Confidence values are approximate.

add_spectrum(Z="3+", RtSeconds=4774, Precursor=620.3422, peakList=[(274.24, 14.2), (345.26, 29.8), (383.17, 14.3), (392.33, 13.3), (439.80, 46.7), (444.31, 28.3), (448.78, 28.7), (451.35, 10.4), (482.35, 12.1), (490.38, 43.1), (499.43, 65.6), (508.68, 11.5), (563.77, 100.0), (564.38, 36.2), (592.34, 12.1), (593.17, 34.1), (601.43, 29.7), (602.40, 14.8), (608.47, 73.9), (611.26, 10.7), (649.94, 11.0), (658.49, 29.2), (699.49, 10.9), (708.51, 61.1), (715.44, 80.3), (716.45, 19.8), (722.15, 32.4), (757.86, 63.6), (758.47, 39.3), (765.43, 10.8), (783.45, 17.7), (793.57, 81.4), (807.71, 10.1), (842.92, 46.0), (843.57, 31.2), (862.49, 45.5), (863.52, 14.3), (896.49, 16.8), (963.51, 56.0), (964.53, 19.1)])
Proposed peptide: [TMTpro]-M[Oxidation]VMTLTFGDVVAVR [tentative, 60%] / [TMTpro]-MVM[Oxidation]TLTFGDVVAVR [speculative, 35%]
Measured neutral mass: 1858.005 Da
Fragment matches under the best match: 274.24 -> y2, 345.26 -> y3, 444.31 -> y4, 658.49 -> y6, 715.44 -> y7, 862.49 -> y8, 963.51 -> y9, 482.35 -> y9++, 783.45 -> b4, 392.33 -> b4++, 896.49 -> b5, 448.78 -> b5++, 601.43 -> b8++, 708.51 -> b10++, 757.86 -> b11++, 793.57 -> b12++, 842.92 -> b13++, 765.43 -> b4-H2O, 592.34 -> b8-H2O++, 649.94 -> b9-H2O++, 699.49 -> b10-H2O++, 716.45 -> y7 M+1, 863.52 -> y8 M+1, 964.53 -> y9 M+1

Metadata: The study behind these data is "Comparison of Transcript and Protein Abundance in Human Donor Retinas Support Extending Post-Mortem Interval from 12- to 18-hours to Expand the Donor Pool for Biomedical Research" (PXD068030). The sample derives from Homo sapiens. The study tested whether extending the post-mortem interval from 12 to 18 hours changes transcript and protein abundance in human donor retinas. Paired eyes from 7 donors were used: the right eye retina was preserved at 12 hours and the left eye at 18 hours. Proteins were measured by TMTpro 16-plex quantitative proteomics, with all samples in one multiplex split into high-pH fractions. Conditions of this sample: material: retina (macular punch inferior to fovea); mixed in multiplex: post-mortem interval 12 h and 18 h, 7 donors; fraction: high pH fraction 30% acetonitrile. Digestion was done with trypsin. The fragmentation method was CID, and the measurements were made on Orbitrap Eclipse. Fragments were measured at unit resolution, so match them within 0.5 m/z.